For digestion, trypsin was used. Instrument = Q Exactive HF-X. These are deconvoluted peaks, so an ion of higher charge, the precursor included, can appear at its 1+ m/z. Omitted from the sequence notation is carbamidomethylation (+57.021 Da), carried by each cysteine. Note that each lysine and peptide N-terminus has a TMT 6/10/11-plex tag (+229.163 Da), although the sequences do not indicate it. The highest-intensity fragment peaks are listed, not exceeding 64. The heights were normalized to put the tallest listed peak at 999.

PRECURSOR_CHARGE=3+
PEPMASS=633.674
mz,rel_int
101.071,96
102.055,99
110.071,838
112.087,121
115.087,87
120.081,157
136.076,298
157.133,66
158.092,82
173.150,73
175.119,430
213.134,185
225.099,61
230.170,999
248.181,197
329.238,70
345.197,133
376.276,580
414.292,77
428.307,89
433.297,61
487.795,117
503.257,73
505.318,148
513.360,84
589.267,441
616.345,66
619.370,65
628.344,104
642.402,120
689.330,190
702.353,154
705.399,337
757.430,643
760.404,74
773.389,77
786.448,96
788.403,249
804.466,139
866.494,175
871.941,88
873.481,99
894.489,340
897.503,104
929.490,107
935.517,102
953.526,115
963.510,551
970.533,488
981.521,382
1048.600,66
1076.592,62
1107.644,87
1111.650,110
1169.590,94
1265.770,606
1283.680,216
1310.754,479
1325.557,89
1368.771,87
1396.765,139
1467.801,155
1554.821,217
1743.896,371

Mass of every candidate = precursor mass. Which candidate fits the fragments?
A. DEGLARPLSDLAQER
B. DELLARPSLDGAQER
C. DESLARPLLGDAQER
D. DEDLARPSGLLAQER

Answer: D, DEDLARPSGLLAQER. Matched b and y ions by option: 10 for A, 8 for B, 8 for C and 16 for D.

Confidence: firm
Interpreted peaks: 175.12: y1; 503.26: y4; 616.35: y5; 786.45: y7; 873.48: y8; 970.53: y9; 1310.75: y12; 1554.82: y14; 345.20: b1; 589.27: b3; 702.35: b4; 773.39: b5; 929.49: b6; 1283.68: b10; 1396.77: b11; 1467.80: b12; 158.09: y1-NH3; 1368.77: a11; 101.07: imm. Q; 102.06: imm. E; 112.09: imm. R-NH3; 230.17: tag ion